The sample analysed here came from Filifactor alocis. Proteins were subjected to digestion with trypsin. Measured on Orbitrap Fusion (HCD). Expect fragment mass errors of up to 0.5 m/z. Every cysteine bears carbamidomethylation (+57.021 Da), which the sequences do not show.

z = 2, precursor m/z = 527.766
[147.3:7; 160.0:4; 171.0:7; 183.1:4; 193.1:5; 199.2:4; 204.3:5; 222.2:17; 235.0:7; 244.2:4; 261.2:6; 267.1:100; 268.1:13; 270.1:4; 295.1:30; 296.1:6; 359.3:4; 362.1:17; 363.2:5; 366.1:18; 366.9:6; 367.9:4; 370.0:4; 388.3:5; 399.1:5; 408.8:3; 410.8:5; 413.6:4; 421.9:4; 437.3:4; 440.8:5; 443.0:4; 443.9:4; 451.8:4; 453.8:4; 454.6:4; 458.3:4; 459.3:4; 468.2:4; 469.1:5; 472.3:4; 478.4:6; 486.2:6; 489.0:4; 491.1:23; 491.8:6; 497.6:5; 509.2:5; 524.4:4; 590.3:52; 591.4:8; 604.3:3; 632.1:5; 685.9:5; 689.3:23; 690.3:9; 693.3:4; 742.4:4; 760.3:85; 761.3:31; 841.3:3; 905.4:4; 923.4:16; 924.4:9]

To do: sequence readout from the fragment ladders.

The precursor at m/z 527.766, charge 2+, has a neutral mass of 1053.517 Da.

y ladder as read from the C-terminus, with water plus a proton (19.018) as the base:
y 261.2: +242.2 = tentatively E + L/I, or K/Q + N, order unknown
y 362.1: +100.9 = T
y 491.1: +129.0 = E
y 590.3: +99.2 = V
y 689.3: +99.0 = V
y 760.3: +71.0 = A
y 923.4: +163.1 = Y
The gap from the last y ion to the whole peptide (MH+) is 131.1, which corresponds to M

b series (read from the N-terminus; start 1.007, a proton):
b2 295.1: +294.1 = tentatively F + F, or F + M(+15.99), or M + Y, or M(+15.99) + M(+15.99), order unknown
b3 366.1: +71.0 = A
b 693.3: +327.2 = residues left unassigned

Reading, N- to C-terminus: MYAVVET<gap 242.2> (unresolved stretches are given as masses).

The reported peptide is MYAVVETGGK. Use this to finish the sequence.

242.2: GGK, 242.138 by calculation
Whole peptide: calculated 1053.516 Da, measured 1053.517.

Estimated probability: 99%
Fragment annotation:
267.1  a2
760.3  y8
590.3  y6
761.3  y8 isotope
295.1  b2
491.1  y5
689.3  y7
366.1  b3
362.1  y4
923.4  y9
924.4  y9 isotope
690.3  y7 isotope
591.4  y6 isotope
261.2  y3
366.9  b3 isotope
363.2  y4 isotope
693.3  b6
437.3  a4
905.4  y9-H2O
742.4  y8-H2O